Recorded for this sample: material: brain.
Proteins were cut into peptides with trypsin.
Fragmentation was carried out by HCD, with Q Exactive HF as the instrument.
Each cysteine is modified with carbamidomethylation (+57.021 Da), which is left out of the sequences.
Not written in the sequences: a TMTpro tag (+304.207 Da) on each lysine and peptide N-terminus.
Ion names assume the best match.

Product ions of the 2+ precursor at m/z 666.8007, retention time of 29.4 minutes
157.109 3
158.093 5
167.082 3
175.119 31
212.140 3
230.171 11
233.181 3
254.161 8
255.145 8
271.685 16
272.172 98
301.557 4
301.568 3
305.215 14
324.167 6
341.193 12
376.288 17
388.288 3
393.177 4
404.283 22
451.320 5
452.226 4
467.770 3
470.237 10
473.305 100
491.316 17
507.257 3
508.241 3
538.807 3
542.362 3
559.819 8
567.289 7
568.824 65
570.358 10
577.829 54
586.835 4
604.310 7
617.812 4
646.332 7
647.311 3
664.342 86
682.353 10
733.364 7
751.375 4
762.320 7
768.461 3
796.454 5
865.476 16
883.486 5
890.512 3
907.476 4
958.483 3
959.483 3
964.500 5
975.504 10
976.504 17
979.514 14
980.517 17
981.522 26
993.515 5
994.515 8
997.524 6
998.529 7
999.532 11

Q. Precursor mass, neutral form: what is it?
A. The m/z less the proton mass (1.00728), all multiplied by 2, is 1331.587 Da.

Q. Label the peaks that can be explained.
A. y(1) 175.119, y(2) 272.172, y(6) 762.320, b(1) 404.283, y(1)-H2O 157.109, y(1)-NH3 158.093, y(2)-H2O 254.161, y(2)-NH3 255.145, y(3)-H3PO4 341.193, y(4)-H3PO4 470.237, y(5)-H3PO4 567.289, y(6)-H3PO4 664.342, b(2)-H3PO4 473.305, b(3)-H3PO4 570.358, b(5)-H3PO4 796.454, a(1) 376.288, parent-H3PO4^2 617.812, tag ion 305.215

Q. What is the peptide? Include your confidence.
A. VS[+79.9663]PPES[+79.9663]PR
Assignment confidence: 0.99